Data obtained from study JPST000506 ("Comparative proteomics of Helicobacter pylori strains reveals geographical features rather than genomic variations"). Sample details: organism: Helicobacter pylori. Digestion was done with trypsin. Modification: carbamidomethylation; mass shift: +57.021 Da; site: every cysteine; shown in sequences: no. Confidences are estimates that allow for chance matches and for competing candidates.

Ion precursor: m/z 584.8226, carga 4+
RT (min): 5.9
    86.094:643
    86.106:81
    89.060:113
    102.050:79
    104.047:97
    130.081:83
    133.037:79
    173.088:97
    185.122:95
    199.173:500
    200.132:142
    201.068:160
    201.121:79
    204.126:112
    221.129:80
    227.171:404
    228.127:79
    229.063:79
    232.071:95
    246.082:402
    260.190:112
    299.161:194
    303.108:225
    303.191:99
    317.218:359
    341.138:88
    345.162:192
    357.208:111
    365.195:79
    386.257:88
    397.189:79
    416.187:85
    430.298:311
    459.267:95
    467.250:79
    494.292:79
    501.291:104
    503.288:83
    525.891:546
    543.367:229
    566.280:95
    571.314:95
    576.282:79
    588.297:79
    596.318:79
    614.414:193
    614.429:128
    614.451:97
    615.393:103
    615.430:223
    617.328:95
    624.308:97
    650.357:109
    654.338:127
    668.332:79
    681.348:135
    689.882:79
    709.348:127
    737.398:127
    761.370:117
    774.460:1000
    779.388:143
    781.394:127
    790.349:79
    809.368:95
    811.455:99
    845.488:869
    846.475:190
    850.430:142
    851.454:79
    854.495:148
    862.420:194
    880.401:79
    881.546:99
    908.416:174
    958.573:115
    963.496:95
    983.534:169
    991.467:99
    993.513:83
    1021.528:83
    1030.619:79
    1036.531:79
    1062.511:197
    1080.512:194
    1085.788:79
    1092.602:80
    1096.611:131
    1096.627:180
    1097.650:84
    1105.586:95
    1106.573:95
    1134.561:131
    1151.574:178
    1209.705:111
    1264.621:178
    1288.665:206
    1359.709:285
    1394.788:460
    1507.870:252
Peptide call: IIAETGAGQHGVATAIACALLGLK with an M+1 precursor
Estimated probability: 0.85
Mods: only the fixed ones
Molecular formula: C102H175N29O31S
Calculated mass: 2334.2730 Da
Bond coverage: 10 of 23
Fragment assignments: 774.460 y7, 845.488 y8, 86.094 L/I immonium, 199.173 a2, 227.171 b2, 317.218 y3, 430.298 y4, 1359.709 b15-H2O, 543.367 y5, 303.108 int. ACA, 615.430 y6 iso1, 1288.665 b14-H2O, 1134.561 b12, 614.429 y6, 737.398 b16-NH3²⁺, 781.394 b17²⁺, 958.573 y9, 260.190 y2, 357.208 int. ATAI, 1106.573 a12, 416.187 int. AIAC, 130.081 y1-NH3, 365.195 int. HGVA